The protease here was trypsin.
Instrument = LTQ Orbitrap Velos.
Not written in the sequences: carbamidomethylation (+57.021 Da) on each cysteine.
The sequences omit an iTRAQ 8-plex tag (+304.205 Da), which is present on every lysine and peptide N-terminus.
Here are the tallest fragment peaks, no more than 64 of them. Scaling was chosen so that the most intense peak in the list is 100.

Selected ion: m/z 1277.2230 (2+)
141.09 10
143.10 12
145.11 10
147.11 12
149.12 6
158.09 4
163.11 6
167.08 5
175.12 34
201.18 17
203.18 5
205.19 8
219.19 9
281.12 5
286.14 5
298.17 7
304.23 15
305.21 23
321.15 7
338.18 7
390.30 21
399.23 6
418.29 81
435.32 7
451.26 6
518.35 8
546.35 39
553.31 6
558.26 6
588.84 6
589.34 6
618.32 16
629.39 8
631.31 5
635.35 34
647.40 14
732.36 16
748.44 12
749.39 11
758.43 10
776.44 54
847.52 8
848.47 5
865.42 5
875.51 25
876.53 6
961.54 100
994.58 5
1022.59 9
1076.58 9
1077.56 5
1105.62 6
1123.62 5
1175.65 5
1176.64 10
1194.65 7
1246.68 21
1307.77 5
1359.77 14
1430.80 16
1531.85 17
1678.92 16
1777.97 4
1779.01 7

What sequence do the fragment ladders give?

With m/z 1277.2230 and charge 2+, the precursor has a neutral mass of 2552.431 Da.

Start at 19.018 (water plus a proton) and follow the y series from the C-terminus:
y1 175.12: +156.10 = R
y2 338.18: +163.06 = Y
y3 451.26: +113.08 = L/I
y5 635.35: +184.09 = a gap consistent with P + S
y6 749.39: +114.04 = N
y7 848.47: +99.08 = V
y8 961.54: +113.07 = L/I
y9 1076.58: +115.04 = D
y10 1175.65: +99.07 = V
y11 1246.68: +71.03 = A
y12 1359.77: +113.09 = L/I
y13 1430.80: +71.03 = A
y14 1531.85: +101.05 = T
y15 1678.92: +147.07 = F
y16 1777.97: +99.05 = V
Beyond the last y ion, up to the whole peptide (MH+): 775.47 = residues not identified by this step

In the b series, reading runs from the N-terminus and begins at a proton (1.007):
b1 418.29: +417.28 = L/I with the terminal +304.21
b2 546.35: +128.06 = Q
b3 647.40: +101.05 = T
b4 776.44: +129.04 = E
b5 875.51: +99.07 = V
b6 1022.59: +147.08 = F
b7 1123.62: +101.03 = T
b8 1194.65: +71.03 = A

Partial sequence: LQTEVFTALAVDLVN[184.09]LYR. Read L as L or I.

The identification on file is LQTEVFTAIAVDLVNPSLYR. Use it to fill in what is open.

PS weighs 184.085, for the gap of 184.09.
Calculated mass 2552.416 Da; observed 2552.431 Da.

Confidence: 99%
Annotated peaks: 158.09: y1-NH3 | 175.12: y1 | 286.14: int AVD | 298.17: int PSL | 305.21: intact tag | 321.15: y2-NH3 | 338.18: y2 | 390.30: a1 | 418.29: b1 | 451.26: y3 | 518.35: a2 | 546.35: b2 | 618.32: y5-NH3 | 629.39: b3-H2O | 635.35: y5 | 647.40: b3 | 732.36: y6-NH3 | 748.44: a4 | 749.39: y6 | 758.43: b4-H2O | 776.44: b4 | 847.52: a5 | 848.47: y7 | 875.51: b5 | 961.54: y8 | 994.58: a6 | 1022.59: b6 | 1076.58: y9 | 1105.62: b7-H2O | 1123.62: b7 | 1175.65: y10 | 1176.64: b8-H2O | 1194.65: b8 | 1246.68: y11 | 1307.77: b9 | 1359.77: y12 | 1430.80: y13 | 1531.85: y14 | 1678.92: y15 | 1777.97: y16